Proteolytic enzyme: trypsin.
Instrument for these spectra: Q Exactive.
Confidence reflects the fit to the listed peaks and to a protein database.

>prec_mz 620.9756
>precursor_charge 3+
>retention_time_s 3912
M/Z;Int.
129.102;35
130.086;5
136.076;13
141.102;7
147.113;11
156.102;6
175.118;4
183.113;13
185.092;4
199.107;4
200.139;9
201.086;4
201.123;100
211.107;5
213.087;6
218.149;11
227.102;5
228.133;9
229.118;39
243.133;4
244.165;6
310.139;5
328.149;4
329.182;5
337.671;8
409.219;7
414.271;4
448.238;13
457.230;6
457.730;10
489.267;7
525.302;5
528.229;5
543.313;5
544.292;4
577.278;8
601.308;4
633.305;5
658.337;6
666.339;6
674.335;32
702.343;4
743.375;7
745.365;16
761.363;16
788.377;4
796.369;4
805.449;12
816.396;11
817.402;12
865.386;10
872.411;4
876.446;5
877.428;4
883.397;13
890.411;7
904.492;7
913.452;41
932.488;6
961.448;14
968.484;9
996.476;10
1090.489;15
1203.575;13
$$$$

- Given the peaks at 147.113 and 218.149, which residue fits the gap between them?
  The gap is 71.036, which matches alanine (A), residue mass 71.037.

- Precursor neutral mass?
  Applying (m/z − 1.00728) × 3 yields 1859.905 Da.

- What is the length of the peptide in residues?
  Residue count: 17.

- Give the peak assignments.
  147.11 = y(1), 218.15 = y(2), 448.24 = y(4), 577.28 = y(5), 674.34 = y(6), 337.67 = y(6)++, 761.36 = y(7), 890.41 = y(8), 961.45 = y(9), 1090.49 = y(10), 1203.58 = y(11), 666.34 = y(12)++, 229.12 = b(2), 658.34 = b(6), 129.10 = y(1)-H2O, 130.09 = y(1)-NH3, 200.14 = y(2)-H2O, 329.18 = y(3)-H2O, 743.38 = y(14)-H2O++, 211.11 = b(2)-H2O, 201.12 = a(2), 185.09 = internal-SP, 199.11 = internal-PE-CO, 201.09 = internal-EA, 227.10 = internal-PE, 243.13 = internal-LE, 310.14 = internal-PET-H2O, 328.15 = internal-PET, 414.27 = internal-TAKL, 528.23 = internal-PETEA

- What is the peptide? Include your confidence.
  {"DLETAKLEAESPETEAK": "almost certain, 99%"}